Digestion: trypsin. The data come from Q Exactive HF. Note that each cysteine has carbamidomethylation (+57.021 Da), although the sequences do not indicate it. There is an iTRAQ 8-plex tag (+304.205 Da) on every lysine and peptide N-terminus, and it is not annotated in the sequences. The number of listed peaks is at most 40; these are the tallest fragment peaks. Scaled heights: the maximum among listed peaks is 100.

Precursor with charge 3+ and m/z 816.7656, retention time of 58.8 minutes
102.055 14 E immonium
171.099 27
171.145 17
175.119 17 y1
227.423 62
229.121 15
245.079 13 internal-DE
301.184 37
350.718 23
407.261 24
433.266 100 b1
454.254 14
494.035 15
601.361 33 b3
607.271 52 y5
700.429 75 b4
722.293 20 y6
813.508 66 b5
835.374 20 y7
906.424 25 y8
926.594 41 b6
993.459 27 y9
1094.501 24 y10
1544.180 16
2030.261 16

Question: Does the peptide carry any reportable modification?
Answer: None.

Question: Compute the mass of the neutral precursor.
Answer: By the relation M = (m/z − 1.00728) × 3, M is 2447.275 Da.

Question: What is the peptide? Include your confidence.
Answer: QPAVLILDEATSALDSESER
Probability: 99%

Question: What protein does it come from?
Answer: Mitochondrial potassium channel ATP-binding subunit (ABCB8, A0A452FTM6), residues 612 to 631 (not unique: other genes encoding it, 1).